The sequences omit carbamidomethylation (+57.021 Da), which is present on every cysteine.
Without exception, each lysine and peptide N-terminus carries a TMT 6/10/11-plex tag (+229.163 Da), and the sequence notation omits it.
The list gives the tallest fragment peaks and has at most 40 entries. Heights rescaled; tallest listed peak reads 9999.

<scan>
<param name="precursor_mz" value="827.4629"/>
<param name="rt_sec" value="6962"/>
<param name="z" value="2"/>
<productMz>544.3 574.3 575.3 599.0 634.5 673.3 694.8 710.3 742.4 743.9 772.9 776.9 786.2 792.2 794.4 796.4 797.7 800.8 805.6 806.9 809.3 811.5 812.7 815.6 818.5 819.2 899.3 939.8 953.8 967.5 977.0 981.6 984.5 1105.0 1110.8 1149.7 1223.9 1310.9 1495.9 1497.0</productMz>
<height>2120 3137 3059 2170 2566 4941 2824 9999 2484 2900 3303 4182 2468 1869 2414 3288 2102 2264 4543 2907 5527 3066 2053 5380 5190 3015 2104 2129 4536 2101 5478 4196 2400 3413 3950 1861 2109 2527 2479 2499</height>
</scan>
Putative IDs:
1) NSLEFFTVLAQR - fairly confident, 90%
Mods: only the fixed ones | Chemical formula: C73[13C]4H121N18[15N]O21 | Matched intensity: 22% | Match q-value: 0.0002 | Organism: Homo sapiens | Order not shown by the fragments: T7-R12
Annotated peaks: prec-H2O++ = 818.5, b(4) = 673.3, y(8) = 981.6, y(9) = 1110.8, y(11) = 1310.9, b(3) = 544.3, y(10) = 1223.9, b(6) = 967.5, b(8)-H2O = 1149.7

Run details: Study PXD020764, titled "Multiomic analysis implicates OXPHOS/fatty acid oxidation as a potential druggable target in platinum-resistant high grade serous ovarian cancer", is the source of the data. Sample organism: Homo sapiens. Recorded for this sample: material: cells; health: high grade serous ovarian cancer; extract: acetyl-lysine peptide enrichment (acetylome); multiplexed conditions: cell line pairs (platinum-sensitive and resistant), carboplatin 8 h, 24 h or vehicle, plus bridge channel. The peptides come from proteins digested with trypsin. Precursors were fragmented using CID; instrument: Orbitrap Fusion. Fragment masses are of low resolution, good to about 0.5 m/z.